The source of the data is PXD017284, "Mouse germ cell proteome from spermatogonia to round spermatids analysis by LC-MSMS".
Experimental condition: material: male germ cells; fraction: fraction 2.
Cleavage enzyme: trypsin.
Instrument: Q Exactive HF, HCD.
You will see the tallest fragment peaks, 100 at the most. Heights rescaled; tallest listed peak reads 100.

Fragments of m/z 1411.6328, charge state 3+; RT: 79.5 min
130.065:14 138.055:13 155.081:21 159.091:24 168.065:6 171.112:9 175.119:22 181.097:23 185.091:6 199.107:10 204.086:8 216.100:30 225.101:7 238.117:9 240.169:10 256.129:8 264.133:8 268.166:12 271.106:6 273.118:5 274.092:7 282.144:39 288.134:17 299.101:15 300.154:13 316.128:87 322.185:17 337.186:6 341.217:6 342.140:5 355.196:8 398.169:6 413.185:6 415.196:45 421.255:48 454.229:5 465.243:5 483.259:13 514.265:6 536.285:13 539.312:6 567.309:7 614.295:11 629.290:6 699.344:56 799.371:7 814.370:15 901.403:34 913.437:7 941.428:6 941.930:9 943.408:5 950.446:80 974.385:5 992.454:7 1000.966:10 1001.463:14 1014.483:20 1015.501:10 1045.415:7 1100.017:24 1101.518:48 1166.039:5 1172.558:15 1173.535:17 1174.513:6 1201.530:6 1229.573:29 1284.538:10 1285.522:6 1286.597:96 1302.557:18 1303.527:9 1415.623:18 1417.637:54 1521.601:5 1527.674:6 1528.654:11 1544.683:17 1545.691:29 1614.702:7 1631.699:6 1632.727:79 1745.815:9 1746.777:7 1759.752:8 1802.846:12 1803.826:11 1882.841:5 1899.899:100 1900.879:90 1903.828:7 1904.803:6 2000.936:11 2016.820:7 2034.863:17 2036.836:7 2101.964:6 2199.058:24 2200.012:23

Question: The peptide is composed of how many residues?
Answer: The peptide has 39 residues.

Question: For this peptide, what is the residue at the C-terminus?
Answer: R, that is, arginine.

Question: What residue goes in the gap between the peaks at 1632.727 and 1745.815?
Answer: The gap amounts to 113.088; the matching residue is leucine or isoleucine (L/I) at residue mass 113.084.

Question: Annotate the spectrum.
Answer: PG internal (155.08) | Imm-W (159.09) | GI internal (171.11) | y1 (175.12) | PT-H2O internal (181.10) | PT internal (199.11) | TPG-H2O internal (238.12) | TPG internal (256.13) | PGI internal (268.17) | SQG internal (273.12) | PTT-H2O internal (282.14) | a2 (288.13) | PTT internal (300.15) | b2 (316.13) | y2 (322.19) | PGIS internal (355.20) | b3 (415.20) | y3 (421.26) | PTTPG internal (454.23) | b4 (514.27) | y4 (536.29) | PTTPGI internal (567.31) | PGISQM internal (614.30) | b5 (629.29) | y5 (699.34) | y6 (814.37) | y7 (901.40) | y18-H2O^2+ (941.43) | y18-NH3^2+ (941.93) | b17-H2O^2+ (943.41) | y18^2+ (950.45) | b8 (974.39) | y19-NH3^2+ (992.45) | y19^2+ (1000.97) | y19^2+ 13C (1001.46) | y8 (1014.48) | b9 (1045.42) | y21^2+ (1100.02) | y9 (1101.52) | y10 (1172.56) | y11 (1229.57) | b11-H2O (1284.54) | b11-NH3 (1285.52) | y12 (1286.60) | b11 (1302.56) | b12 (1415.62) | y13 (1417.64) | y14-NH3 (1528.65) | b13 (1544.68) | y14 (1545.69) | b14-NH3 (1614.70) | b14 (1631.70) | y15 (1632.73) | y16 (1745.82) | b15 (1759.75) | y17 (1802.85) | y18-NH3 (1882.84) | y18 (1899.90) | b17 (1903.83) | y19 (2000.94) | b18-H2O (2016.82) | b18 (2034.86) | y20 (2101.96) | y21 (2199.06)

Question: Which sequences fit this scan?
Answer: WEVVDDDDAKEIESQGSMPTTPGISQMGGASLSDYDVFR
Est. probability: 99%

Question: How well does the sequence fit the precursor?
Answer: The calculated m/z equals 1411.6352; accordingly, the error equals -1.7 ppm.

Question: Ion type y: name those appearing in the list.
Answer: y1, y2, y3, y4, y5, y6, y7, y8, y9, y10, y11, y12, y13, y14, y15, y16, y17, y18, y19, y20 and y21.